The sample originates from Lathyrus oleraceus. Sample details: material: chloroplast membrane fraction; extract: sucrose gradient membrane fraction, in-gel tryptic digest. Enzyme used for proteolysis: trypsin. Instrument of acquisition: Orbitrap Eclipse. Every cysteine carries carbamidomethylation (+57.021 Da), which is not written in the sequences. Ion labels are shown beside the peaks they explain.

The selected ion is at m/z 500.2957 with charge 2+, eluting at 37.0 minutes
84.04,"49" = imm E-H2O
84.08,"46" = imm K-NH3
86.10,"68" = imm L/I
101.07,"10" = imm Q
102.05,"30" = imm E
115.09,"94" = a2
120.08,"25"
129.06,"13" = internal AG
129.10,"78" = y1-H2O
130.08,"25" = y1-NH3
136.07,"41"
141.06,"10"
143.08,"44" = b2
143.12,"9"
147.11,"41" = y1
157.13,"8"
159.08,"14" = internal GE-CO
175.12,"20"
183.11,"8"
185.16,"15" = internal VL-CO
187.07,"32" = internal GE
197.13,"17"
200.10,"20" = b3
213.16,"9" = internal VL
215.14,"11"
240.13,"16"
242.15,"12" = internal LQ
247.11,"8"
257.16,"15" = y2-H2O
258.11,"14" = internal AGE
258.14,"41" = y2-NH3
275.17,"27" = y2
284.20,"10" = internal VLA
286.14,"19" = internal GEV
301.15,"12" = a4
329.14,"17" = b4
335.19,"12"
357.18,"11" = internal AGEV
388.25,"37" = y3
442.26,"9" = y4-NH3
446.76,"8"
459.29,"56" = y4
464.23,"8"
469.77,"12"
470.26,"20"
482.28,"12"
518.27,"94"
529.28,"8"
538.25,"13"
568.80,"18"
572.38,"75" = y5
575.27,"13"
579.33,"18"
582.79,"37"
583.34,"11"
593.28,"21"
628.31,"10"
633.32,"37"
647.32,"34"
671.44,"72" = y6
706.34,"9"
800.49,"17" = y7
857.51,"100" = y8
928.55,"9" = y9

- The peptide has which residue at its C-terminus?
  K = lysine.

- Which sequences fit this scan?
  AAGEVLALQK
Reliability: near certain
Runners-up: n/a

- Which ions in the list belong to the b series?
  b2, b3 and b4.

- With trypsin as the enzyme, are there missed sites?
  Zero.

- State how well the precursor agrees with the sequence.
  Theory gives m/z 500.2953; the error is then +0.8 ppm.